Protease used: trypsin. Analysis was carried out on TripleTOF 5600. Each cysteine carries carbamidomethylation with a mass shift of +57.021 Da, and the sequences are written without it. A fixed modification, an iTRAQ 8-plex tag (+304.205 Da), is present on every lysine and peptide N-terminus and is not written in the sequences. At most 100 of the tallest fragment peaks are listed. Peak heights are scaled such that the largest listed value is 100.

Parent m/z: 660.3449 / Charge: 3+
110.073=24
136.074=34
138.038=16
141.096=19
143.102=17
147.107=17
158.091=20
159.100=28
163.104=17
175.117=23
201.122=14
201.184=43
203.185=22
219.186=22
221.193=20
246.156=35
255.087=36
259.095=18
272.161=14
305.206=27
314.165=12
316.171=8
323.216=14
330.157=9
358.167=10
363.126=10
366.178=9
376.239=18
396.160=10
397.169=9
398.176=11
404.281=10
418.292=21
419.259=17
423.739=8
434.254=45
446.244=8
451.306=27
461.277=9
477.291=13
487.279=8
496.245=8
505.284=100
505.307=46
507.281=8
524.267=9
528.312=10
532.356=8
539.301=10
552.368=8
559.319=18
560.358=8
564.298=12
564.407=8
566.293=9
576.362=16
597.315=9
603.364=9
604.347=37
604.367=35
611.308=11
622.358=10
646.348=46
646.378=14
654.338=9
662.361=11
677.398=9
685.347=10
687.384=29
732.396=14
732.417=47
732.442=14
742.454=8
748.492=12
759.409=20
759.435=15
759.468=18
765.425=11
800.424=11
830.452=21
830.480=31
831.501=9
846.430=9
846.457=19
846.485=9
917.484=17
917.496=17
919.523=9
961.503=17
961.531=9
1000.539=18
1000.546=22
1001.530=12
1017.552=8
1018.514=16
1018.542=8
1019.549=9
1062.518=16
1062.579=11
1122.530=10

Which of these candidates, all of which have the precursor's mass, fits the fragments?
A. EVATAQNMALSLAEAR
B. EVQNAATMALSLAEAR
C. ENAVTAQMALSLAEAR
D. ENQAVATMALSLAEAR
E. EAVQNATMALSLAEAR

E, that is, EAVQNATMALSLAEAR. b and y ions matched to peaks: 11 for A, 13 for B, 10 for C, 13 for D and 15 for E.

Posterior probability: 99%
What each peak is: b2 at 505.28, b4 at 732.42, y6 at 646.35, b1 at 434.25, y2 at 246.16, b3 at 604.37, y8 at 830.48, y1 at 175.12, y1-NH3 at 158.09, b5 at 846.46, y5 at 559.32, b7-H2O at 1000.54, y9 at 961.50, b6 at 917.50, a3 at 576.36, y7 at 759.44, int ALS at 272.16, a2 at 477.29, b7-NH3 at 1001.53, y3-NH3 at 358.17, b7 iso1 at 1019.55, b2-H2O at 487.28, y4 at 446.24, b7 at 1018.54